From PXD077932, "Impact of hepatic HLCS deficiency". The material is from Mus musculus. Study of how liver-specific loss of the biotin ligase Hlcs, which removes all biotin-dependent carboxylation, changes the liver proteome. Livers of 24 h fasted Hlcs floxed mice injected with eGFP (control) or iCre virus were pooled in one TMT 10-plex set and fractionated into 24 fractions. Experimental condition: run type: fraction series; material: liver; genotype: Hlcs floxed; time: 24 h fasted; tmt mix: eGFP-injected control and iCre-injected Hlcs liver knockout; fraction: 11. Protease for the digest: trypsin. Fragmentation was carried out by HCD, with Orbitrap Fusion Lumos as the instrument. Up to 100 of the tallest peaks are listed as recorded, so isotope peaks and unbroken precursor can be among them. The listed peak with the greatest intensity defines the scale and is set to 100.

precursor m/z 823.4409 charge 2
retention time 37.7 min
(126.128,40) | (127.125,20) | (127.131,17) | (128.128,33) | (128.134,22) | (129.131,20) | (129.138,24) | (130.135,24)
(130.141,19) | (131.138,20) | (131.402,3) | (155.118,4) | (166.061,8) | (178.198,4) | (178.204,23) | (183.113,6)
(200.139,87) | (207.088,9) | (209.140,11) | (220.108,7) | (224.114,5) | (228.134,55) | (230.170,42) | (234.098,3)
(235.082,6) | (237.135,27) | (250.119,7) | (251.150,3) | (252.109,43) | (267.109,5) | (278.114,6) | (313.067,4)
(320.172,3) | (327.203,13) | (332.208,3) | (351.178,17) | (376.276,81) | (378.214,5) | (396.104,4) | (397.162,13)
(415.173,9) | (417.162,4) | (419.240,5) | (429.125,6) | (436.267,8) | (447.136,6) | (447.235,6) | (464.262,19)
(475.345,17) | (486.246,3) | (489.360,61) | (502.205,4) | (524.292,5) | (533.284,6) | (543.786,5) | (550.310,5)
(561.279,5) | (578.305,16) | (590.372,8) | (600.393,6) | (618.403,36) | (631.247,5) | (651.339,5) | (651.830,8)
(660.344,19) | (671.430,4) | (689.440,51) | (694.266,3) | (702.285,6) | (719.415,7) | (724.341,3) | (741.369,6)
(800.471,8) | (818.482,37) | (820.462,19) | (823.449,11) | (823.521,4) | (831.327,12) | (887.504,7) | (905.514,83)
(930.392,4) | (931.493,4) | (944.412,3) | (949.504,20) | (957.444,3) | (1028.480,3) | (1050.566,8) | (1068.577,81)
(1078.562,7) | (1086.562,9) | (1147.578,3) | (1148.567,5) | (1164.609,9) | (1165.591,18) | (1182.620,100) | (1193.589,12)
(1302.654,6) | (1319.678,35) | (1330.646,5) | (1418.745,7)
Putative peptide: NIVHNYSEAEIK(+229.16)
Match probability: 0.99
Monoisotopic mass: 1644.8674 Da
Error: -0.1 ppm
Explained intensity: 81%
Bond coverage: 10 of 11
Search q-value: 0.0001
Precursor neutral mass: 1644.867 Da
Order not fixed by the main ion series: N1-I2
What each peak is:
126.128	tag reporter
127.125	tag reporter
127.131	tag reporter
128.128	tag reporter
128.134	tag reporter
129.131	tag reporter
129.138	tag reporter
130.135	tag reporter
130.141	tag reporter
131.138	tag reporter
200.139	a2
209.140	int. VH-CO
224.114	int. HN-CO
228.134	b2
230.170	tag ion
237.135	int. VH
250.119	int. NY-CO
252.109	int. HN
278.114	int. NY
327.203	b3
351.178	int. VHN
376.276	y1
415.173	int. HNY
417.162	int. SEAE
436.267	a4
447.235	b4-NH3
464.262	b4
489.360	y2
502.205	int. HNYS
550.310	a5
561.279	b5-NH3
578.305	b5
600.393	y3-H2O
618.403	y3
651.339	y9-H2O²⁺
651.830	y9-NH3²⁺
660.344	y9²⁺
671.430	y4-H2O
689.440	y4
724.341	b6-NH3
741.369	b6
800.471	y5-H2O
818.482	y5
887.504	y6-H2O
905.514	y6
957.444	b8
1028.480	b9
1050.566	y7-H2O
1068.577	y7
1164.609	y8-H2O
1165.591	y8-NH3
1182.620	y8
1302.654	y9-NH3
1319.678	y9
1418.745	y10